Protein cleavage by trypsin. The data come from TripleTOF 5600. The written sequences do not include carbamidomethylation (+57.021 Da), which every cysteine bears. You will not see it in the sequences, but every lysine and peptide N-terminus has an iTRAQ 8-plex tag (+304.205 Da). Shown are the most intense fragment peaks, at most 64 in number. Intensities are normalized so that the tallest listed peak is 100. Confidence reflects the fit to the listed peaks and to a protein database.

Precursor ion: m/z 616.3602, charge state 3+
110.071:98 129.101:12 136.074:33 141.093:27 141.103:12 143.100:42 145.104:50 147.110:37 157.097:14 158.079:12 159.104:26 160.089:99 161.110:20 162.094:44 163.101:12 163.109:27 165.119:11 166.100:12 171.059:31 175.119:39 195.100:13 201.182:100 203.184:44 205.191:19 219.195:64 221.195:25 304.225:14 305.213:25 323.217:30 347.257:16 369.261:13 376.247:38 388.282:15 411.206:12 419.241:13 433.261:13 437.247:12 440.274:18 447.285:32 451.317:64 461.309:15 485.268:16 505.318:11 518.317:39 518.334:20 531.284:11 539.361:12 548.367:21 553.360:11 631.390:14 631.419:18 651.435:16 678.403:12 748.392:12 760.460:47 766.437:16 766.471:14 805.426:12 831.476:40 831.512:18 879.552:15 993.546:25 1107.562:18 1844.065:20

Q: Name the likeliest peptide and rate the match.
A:
1) AAALEAHLDVTK [very likely]

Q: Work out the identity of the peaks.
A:
110.07: imm. H
305.21: intact tag
376.25: b1
440.27: y5++
447.29: b2
451.32: y1
518.32: b3
631.42: b4
651.44: y3
760.46: b5
766.47: y4
831.48: b6
879.55: y5